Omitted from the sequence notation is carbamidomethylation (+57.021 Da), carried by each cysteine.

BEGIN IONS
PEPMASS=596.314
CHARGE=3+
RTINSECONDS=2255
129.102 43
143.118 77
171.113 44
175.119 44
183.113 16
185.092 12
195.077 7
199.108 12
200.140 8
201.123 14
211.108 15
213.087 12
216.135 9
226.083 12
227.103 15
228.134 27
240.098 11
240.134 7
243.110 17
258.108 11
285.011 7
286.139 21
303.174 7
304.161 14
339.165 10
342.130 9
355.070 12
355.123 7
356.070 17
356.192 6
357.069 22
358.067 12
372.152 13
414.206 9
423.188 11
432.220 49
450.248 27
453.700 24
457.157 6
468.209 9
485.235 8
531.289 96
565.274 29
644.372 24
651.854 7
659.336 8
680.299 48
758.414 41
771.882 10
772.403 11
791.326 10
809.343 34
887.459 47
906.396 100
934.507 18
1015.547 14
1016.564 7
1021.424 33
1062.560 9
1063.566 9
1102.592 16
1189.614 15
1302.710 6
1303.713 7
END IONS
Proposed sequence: INQELSSKENIVQER (firm)
Elemental formula: C74H127N23O28; Calculated mass: 1785.9221 Da; Backbone bonds with an ion: 13 of 14; Source protein: Matrix extracellular phosphoglycoprotein (MEPE, Q9NQ76); Protein positions: 54-68; Residues the ladder does not order: I1-N2
Assigned peaks: y1 at 175.119; y2 at 304.161; y3 at 432.220; y4 at 531.289; y5 at 644.372; y6 at 758.414; y7 at 887.459; y8 at 1015.547; y9 at 1102.592; y10 at 1189.614; y11 at 1302.710; y11++ at 651.854; b2 at 228.134; b3 at 356.192; b4 at 485.235; y3-H2O at 414.206; b2-NH3 at 211.108; b3-NH3 at 339.165; b4-NH3 at 468.209; a2 at 200.140; int NQE at 372.152; y11 13C at 1303.713

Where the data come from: The biological material was derived from Homo sapiens. Enzyme: trypsin. The method of fragmentation was HCD.